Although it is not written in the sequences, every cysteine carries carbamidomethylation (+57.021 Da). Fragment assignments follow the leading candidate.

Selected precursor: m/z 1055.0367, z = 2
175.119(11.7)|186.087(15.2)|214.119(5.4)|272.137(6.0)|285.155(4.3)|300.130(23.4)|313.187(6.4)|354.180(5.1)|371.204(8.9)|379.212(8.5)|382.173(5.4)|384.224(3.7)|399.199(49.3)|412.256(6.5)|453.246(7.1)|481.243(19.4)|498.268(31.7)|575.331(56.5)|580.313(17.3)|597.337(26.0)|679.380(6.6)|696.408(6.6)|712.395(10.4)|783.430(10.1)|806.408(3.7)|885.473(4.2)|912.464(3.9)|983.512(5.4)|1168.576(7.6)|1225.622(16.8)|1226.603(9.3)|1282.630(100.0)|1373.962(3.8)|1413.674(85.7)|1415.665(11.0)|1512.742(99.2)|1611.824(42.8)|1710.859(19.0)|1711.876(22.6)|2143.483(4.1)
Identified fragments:
y1 +R	175.119
y3 +GF	379.212
y5 +PV	575.331
y6 +H	712.395
y7 +A	783.430
y8 +E	912.464
y9 +A	983.512
y11 +NA	1168.576
y12 +G	1225.622
y13 +G	1282.630
y14 +M	1413.674
y15 +V	1512.742
y16 +V	1611.824
y16^2+	806.408
y17 +V	1710.859
b2 +NA	186.087
b3 +N	300.130
b4 +V	399.199
b5 +V	498.268
b6 +V	597.337
b7 +V	696.408
b4-NH3	382.173
b5-NH3	481.243
b6-NH3	580.313
b7-NH3	679.380
a3	272.137
a4	371.204
int(NV)	214.119
int(ANV)	285.155
int(NVV)	313.187
int(ANVV)	384.224
int(NVVV)	412.256
y17 isotope	1711.876
Peptide call: NANVVVVMGGNAAEAHPVGFR (0.99)
Mods: none
Monoisotopic mass: 2108.0585 Da
Mass error: +0.1 ppm
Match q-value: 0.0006
Residues the ladder does not order: N1-A2, N11-A12, P17-V18, G19-F20

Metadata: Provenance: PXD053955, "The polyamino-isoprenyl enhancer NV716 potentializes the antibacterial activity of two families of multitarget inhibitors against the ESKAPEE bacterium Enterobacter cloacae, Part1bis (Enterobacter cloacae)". The sample is from Enterobacter cloacae. The study tests whether the membrane-permeabilizing enhancer NV716 lets oxadiazolone (OX) and cyclipostin/cyclophostin (CyC) inhibitors act on Enterobacter cloacae. It identifies their protein targets by click-chemistry activity-based protein profiling. Cultures were treated with alkyne probes iBPyneOX or CyC32yne plus NV716, or DMSO plus NV716 as the control. Biotin-clicked proteins were enriched on streptavidin and compared by label-free quantification. The sample: strain: ATCC 23355; material: cell lysate; extract: streptavidin enrichment of click-labelled proteins. Proteins were cut into peptides with trypsin. MS/MS acquired on Q Exactive Plus. Multiply charged fragments may be listed at their singly charged m/z, since the data were charge-deconvoluted.